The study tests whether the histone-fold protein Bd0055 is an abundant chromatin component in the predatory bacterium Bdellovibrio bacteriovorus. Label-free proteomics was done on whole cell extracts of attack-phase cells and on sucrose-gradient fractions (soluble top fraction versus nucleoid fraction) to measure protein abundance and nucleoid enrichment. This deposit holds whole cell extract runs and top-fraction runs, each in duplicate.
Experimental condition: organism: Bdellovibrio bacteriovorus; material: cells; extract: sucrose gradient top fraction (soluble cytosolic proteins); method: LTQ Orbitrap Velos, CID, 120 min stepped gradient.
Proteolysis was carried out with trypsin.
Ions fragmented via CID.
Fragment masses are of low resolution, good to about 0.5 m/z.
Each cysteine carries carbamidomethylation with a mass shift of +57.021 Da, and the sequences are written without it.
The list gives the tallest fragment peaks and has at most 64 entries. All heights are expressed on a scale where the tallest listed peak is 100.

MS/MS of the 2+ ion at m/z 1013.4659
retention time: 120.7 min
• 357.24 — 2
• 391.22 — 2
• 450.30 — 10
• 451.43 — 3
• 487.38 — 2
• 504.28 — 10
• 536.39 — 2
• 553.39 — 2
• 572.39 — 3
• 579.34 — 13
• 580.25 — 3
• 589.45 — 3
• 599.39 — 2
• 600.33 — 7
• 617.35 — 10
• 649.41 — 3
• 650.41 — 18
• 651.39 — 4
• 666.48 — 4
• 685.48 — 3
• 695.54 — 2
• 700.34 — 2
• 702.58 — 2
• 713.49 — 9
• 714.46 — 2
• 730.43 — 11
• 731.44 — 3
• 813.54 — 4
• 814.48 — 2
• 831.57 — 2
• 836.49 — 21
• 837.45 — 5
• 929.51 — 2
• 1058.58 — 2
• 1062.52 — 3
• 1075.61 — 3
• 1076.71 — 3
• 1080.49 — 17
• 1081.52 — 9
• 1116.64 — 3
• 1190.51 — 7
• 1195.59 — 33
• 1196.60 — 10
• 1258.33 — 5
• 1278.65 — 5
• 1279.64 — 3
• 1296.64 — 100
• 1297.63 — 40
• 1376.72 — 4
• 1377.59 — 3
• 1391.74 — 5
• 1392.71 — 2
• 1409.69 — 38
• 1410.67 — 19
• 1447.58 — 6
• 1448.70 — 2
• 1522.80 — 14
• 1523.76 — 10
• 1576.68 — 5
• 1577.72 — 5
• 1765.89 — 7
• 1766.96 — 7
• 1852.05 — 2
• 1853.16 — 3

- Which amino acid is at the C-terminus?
  Arginine (R).

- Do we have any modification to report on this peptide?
  Yes. Modification list: oxidation on M2.

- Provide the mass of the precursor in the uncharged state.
  It is 2024.917 Da, since (m/z − 1.00728) × 2 gives that value.

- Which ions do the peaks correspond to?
    450.30 y3
  579.34 y4
  650.41 y5
  836.49 y6
  1080.49 y8
  1195.59 y9
  1296.64 y10
  1409.69 y11
  1522.80 y12
  1765.89 y14
  504.28 b4
  617.35 b5
  730.43 b6
  831.57 b7
  1075.61 b9
  1190.51 b10
  1376.72 b11
  1447.58 b12
  1576.68 b13
  1062.52 y8-H2O
  1278.65 y10-H2O
  1391.74 y11-H2O
  357.24 b3-H2O
  487.38 b4-NH3
  599.39 b5-H2O
  600.33 b5-NH3
  713.49 b6-NH3
  813.54 b7-H2O
  929.51 b8-NH3
  1058.58 b9-NH3
  702.58 a6
  451.43 y3 M+1
  580.25 y4 M+1
  651.39 y5 M+1
  714.46 b6-NH3 M+1
  731.44 b6 M+1
  837.45 y6 M+1
  1081.52 y8 M+1
  1196.60 y9 M+1
  1297.63 y10 M+1
  1377.59 b11 M+1
  1410.67 y11 M+1
  1448.70 b12 M+1
  1523.76 y12 M+1
  1577.72 b13 M+1
  1766.96 y14 M+1

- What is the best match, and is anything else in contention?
  IM(ox)NELITDEDWAEFQR
ID confidence: 99%

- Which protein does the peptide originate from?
  ATP synthase epsilon chain (atpC, Q6MGM8, Bdellovibrio bacteriovorus), residues 106 to 121.

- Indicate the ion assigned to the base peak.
  The signal at m/z 1296.64 corresponds to y10, namely the last 10 residues (TDEDWAEFQR), charge 1+.